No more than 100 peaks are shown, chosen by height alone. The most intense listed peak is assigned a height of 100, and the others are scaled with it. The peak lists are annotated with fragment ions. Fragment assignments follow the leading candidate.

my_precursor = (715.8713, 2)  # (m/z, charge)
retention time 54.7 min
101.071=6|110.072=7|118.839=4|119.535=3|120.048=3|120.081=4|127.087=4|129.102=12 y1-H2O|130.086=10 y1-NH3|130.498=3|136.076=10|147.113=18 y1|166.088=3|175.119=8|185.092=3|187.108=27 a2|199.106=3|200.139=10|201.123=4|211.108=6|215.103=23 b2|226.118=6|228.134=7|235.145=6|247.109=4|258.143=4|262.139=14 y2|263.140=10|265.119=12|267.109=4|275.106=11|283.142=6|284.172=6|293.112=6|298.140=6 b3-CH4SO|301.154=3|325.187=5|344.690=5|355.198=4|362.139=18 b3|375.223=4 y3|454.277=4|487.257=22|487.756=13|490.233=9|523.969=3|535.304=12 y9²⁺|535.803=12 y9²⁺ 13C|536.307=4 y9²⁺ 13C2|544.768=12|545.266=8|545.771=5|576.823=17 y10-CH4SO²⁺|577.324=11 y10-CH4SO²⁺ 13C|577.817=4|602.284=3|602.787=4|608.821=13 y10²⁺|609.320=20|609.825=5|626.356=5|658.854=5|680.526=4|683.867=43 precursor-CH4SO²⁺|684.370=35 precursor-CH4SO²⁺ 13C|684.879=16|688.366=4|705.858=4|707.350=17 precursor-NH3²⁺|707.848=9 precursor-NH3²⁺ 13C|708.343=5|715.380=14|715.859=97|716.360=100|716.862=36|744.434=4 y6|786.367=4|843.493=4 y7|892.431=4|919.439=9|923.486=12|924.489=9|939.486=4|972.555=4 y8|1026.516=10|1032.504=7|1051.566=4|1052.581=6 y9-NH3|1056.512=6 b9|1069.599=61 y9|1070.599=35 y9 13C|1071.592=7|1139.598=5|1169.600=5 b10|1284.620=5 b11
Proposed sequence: DVM(+15.99)PEVNRVLDK
ID confidence: 0.99
Modified residues: oxidation on M3
Elemental formula: C60H103N17O21S
Precursor mass error: +3.2 ppm
Intensity explained: 40%
Bond coverage: 8 of 11
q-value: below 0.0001
Neutral mass: 1429.728 Da
Order taken from the database: D1-V2, N7-V9

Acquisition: In terms of species, the sample is from Mus musculus. Sample details: material: retina; genotype: wild type; health: healthy; time: postnatal day 38; setting: dark rearing to postnatal day 28, then cyclic light rearing for 9 days; sex: female. Digestion: trypsin. Spectra were recorded on Q Exactive using HCD fragmentation.